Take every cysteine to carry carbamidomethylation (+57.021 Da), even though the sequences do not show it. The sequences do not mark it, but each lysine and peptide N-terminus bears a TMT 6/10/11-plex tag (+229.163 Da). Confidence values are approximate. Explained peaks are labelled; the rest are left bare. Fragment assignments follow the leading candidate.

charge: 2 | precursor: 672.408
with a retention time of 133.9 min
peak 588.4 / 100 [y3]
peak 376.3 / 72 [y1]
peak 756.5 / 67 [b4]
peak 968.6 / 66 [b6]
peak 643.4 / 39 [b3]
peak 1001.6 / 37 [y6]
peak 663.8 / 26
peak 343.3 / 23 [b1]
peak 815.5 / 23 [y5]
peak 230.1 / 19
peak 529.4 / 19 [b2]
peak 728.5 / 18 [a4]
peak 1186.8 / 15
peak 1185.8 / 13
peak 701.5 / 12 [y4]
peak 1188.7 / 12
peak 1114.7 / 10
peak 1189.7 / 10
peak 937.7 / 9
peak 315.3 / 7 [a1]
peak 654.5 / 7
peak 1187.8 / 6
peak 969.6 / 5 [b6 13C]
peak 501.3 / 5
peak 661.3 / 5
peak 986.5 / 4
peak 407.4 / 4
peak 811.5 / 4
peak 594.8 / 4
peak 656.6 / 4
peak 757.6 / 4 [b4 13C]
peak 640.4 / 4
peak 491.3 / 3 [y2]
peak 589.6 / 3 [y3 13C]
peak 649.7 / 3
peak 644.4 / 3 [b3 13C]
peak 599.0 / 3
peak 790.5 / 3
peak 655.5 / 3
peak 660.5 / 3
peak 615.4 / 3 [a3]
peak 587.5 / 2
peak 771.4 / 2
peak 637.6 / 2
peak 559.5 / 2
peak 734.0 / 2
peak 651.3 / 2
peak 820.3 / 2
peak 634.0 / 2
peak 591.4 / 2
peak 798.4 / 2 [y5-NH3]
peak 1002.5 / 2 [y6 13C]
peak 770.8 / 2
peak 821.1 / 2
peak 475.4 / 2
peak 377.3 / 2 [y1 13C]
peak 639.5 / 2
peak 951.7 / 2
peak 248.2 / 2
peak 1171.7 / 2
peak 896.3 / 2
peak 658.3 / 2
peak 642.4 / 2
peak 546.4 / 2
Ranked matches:
1. LWNIPDK - very strong, 99%
Modified residues: only the fixed ones
Formula: C58[13C]8H104N12[15N]2O15
Calculated monoisotopic mass: 1342.8015 Da
Matched intensity: 70%
Bond coverage: 6 of 6
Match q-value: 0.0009
Protein match: WD repeat-containing protein 44 (WDR44, Q5JSH3)
Position in protein: 674-680
Organism: Homo sapiens
Precursor neutral mass: 1342.801 Da

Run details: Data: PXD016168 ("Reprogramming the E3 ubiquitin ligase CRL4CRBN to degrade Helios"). Sample from Homo sapiens. The study develops small-molecule molecular glues that reprogram the CRL4-CRBN E3 ligase to degrade the Treg transcription factor Helios. Global proteomics in Jurkat cells treated with DMSO (triplicate) or 1 µM of compound ALV1 or ALV2 for 4 hours assesses degradation selectivity, with all conditions multiplexed in one TMT 11-plex pool analysed as 24 fractions. Sample details: run type: fraction series; strain: Jurkat; material: cells; health: T-cell acute lymphoblastic leukemia cell line; time: 4 hours; tmt channels: vehicle (DMSO) x3, ALV1 1 µM, ALV2 1 µM; fraction: 22. Peptides were generated by digestion with trypsin. Note that the data were acquired on Orbitrap Fusion Lumos with CID fragmentation. Low-resolution MS/MS; allow 0.5 m/z on fragment masses.